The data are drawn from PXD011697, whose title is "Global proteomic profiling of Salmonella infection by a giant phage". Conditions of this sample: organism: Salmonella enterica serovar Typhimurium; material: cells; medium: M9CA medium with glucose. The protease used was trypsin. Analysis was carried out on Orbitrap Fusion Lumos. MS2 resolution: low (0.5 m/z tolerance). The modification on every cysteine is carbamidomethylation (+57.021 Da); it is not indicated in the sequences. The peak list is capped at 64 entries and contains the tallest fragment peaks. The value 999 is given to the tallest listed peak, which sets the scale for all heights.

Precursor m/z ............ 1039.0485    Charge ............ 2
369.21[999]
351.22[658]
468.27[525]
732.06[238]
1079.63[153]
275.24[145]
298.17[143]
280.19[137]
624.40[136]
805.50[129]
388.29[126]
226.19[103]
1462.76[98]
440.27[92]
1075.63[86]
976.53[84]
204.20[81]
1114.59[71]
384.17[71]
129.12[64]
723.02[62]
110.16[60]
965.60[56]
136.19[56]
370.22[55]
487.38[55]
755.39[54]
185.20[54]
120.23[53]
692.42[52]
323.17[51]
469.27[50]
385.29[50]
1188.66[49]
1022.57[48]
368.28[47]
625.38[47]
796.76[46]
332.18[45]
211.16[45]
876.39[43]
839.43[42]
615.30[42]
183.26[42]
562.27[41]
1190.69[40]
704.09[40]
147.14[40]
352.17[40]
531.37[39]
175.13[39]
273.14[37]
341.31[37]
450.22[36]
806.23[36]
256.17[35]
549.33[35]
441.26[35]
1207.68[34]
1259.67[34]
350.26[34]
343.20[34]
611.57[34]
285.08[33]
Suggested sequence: LN[Ammonia-loss]SAVFPSAQGGPLMHVIAGK [0.70]
Matched peaks:
- 110.16: immonium H
- 120.23: immonium F
- 129.12: y1-H2O
- 147.14: y1
- 183.26: a2
- 204.20: y2
- 211.16: b2
- 275.24: y3
- 280.19: b3-H2O
- 298.17: b3
- 341.31: a4
- 351.22: b4-H2O
- 369.21: b4
- 388.29: y4
- 440.27: a5
- 450.22: b5-H2O
- 468.27: b5
- 487.38: y5
- 615.30: b6
- 624.40: y6
- 625.38: y6 iso1
- 732.06: y15^2
- 755.39: y7
- 805.50: y16^2
- 965.60: y9
- 1022.57: y10
- 1079.63: y11
- 1190.69: y12-NH3
- 1207.68: y12
- 1462.76: y15